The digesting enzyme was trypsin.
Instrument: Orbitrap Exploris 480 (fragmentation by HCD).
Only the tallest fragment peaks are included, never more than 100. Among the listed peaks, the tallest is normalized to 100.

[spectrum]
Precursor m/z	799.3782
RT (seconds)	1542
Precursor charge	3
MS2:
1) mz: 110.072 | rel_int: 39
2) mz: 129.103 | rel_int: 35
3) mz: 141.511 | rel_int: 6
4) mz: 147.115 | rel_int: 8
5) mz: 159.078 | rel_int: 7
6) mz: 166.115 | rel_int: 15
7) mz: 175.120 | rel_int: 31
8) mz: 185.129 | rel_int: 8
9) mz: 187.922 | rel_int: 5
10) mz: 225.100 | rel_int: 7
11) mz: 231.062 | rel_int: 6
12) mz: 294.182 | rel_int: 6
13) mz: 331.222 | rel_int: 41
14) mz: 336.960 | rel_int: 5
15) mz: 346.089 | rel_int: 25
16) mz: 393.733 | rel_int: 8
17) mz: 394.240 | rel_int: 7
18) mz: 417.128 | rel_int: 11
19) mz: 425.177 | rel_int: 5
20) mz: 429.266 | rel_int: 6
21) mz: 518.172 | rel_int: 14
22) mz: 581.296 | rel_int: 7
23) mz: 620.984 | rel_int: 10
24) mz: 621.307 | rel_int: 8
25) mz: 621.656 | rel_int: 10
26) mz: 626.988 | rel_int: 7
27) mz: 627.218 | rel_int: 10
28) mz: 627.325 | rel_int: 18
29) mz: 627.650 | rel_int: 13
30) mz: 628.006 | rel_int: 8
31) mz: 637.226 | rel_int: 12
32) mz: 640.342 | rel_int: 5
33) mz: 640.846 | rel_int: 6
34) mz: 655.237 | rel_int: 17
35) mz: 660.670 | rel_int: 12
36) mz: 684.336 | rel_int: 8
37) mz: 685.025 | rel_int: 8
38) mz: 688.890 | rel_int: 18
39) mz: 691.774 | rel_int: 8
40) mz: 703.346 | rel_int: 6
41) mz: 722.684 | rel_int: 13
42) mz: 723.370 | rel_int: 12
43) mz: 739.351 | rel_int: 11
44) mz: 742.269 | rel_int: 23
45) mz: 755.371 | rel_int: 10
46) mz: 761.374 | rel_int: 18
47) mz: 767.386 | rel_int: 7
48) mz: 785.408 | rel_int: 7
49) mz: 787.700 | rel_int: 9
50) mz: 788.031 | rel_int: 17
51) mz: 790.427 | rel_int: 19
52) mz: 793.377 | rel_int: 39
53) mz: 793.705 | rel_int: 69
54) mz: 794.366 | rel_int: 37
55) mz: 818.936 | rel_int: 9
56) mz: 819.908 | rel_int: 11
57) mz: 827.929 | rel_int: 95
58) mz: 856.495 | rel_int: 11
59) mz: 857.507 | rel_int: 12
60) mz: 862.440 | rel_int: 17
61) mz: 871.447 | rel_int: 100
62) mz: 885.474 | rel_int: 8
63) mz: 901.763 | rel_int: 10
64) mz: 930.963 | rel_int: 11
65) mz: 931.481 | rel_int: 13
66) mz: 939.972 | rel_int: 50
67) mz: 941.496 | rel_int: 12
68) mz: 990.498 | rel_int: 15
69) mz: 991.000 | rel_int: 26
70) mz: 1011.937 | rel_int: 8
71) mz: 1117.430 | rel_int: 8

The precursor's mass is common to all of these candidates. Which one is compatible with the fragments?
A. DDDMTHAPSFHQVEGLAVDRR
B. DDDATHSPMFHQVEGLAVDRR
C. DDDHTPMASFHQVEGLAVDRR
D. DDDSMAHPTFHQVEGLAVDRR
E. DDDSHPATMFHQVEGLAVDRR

Option B, DDDATHSPMFHQVEGLAVDRR. Count of matched b and y ions: 9 for A, 17 for B, 9 for C, 9 for D and 9 for E.

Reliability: almost certain, 99%
Marked peaks: Imm-H (110.072), y(2)²⁺ (166.115), y(1) (175.120), internal LA (185.129), internal HS (225.100), b(2) (231.062), y(2) (331.222), b(3) (346.089), y(7)²⁺ (393.733), b(4) (417.128), internal DATH (425.177), b(5) (518.172), b(6)-H2O (637.226), y(11)²⁺ (640.342), y(11)²⁺ 13C (640.846), b(6) (655.237), b(12)²⁺ (691.774), b(7) (742.269), parent-H2O³⁺ (793.377), parent-NH3³⁺ (793.705), y(14)-H2O²⁺ (818.936), y(14)²⁺ (827.929), y(15)-H2O²⁺ (862.440), y(15)²⁺ (871.447), y(16)-H2O²⁺ (930.963), y(16)²⁺ (939.972), y(17)²⁺ (990.498), y(17)²⁺ 13C (991.000), b(10) (1117.430)